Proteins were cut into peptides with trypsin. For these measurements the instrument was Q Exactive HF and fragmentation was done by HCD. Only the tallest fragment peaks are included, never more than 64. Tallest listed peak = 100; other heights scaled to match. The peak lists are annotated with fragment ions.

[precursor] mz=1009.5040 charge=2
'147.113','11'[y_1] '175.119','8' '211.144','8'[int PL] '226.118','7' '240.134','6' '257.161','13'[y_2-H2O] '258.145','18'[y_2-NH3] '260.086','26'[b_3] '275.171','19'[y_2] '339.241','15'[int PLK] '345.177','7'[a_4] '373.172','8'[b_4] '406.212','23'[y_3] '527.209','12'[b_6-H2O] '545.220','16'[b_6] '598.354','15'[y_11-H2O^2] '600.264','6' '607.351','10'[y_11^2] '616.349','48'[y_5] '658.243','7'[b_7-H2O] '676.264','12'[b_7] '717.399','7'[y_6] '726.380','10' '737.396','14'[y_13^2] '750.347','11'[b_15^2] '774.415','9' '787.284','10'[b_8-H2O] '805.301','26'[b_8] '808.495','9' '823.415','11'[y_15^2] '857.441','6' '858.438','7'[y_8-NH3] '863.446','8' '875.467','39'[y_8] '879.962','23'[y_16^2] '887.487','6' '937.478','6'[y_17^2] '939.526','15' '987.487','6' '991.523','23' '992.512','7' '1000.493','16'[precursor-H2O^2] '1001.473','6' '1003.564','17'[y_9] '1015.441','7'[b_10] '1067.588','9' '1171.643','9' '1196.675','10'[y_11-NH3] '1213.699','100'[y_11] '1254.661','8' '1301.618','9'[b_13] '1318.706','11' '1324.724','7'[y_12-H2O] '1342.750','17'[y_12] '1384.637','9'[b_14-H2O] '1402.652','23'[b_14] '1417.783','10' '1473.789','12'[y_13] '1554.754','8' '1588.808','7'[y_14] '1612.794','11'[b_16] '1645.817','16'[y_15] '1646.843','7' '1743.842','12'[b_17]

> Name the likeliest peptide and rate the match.
SGDLGDMEPLKGTTPLMQK
ID confidence: secure